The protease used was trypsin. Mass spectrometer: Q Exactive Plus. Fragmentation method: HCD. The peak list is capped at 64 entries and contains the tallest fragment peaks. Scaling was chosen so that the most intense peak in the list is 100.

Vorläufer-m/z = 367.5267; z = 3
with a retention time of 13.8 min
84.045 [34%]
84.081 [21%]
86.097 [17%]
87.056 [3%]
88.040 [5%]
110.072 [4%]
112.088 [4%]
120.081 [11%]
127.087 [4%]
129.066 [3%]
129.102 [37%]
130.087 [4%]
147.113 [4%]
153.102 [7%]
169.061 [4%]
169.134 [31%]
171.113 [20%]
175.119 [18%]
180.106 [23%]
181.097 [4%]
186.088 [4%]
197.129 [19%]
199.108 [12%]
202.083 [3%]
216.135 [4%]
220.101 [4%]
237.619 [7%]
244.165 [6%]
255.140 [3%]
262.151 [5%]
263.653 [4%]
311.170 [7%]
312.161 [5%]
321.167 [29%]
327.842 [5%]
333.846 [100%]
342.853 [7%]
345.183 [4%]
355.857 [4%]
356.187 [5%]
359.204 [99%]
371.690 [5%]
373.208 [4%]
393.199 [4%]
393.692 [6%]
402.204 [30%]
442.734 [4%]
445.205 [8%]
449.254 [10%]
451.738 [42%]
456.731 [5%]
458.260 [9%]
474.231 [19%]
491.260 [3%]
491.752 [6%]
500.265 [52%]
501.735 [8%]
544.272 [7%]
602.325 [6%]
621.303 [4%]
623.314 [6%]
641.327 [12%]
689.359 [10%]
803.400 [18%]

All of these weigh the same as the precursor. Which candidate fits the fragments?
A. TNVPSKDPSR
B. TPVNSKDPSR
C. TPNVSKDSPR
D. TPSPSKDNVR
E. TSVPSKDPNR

The answer is TPVNSKDPSR, option B. Ion matches (b and y): 11 for A, 15 for B, 12 for C, 4 for D and 2 for E.

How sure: 99%
Peak assignments: 84.081 K-NH3 immonium; 87.056 N immonium; 88.040 D immonium; 112.088 R-NH3 immonium; 169.134 internal-PV-CO; 171.113 a2; 175.119 y1; 180.106 y3^2; 181.097 b2-H2O; 197.129 internal-PV; 199.108 b2; 202.083 internal-NS; 216.135 internal-SK; 237.619 y4^2; 262.151 y2; 311.170 internal-PVN; 333.846 y9^3; 345.183 y6^2; 359.204 y3; 371.690 b7^2; 393.199 y7-H2O^2; 393.692 y7-NH3^2; 402.204 y7^2; 442.734 y8-H2O^2; 445.205 internal-NSKD; 451.738 y8^2; 474.231 y4; 491.260 y9-H2O^2; 491.752 y9-NH3^2; 500.265 y9^2; 602.325 y5; 641.327 internal-PVNSKD; 689.359 y6; 803.400 y7